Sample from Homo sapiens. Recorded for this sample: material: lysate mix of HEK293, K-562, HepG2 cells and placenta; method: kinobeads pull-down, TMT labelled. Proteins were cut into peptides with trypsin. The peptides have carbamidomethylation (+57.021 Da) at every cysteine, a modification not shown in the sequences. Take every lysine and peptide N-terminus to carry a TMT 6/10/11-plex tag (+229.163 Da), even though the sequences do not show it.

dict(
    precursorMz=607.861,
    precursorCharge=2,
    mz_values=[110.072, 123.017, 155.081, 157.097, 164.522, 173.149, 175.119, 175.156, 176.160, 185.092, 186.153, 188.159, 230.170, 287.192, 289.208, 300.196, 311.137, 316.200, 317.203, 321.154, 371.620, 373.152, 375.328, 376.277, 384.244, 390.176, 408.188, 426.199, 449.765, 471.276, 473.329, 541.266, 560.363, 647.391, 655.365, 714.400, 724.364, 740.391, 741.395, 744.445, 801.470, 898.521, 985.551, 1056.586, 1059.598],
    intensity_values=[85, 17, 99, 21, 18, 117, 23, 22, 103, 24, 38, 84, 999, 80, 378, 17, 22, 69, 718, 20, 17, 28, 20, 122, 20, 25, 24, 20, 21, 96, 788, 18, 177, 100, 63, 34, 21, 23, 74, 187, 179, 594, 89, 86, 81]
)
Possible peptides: {"SPGPSSPK": 0.99}
Explained intensity: 78%; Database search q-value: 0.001; Protein's organism: Homo sapiens; Neutral mass: 1213.707 Da; Stretches of unproven order: none
Peak annotations: 155.08 = internal-PG, 157.10 = internal-PS-CO, 185.09 = internal-PS, 230.17 = intact tag, 289.21 = a1, 317.20 = b1, 376.28 = y1, 426.20 = internal-PGPSS, 449.77 = y7(2+), 471.28 = b3, 473.33 = y2, 560.36 = y3, 647.39 = y4, 655.37 = b5, 744.45 = y5, 801.47 = y6, 898.52 = y7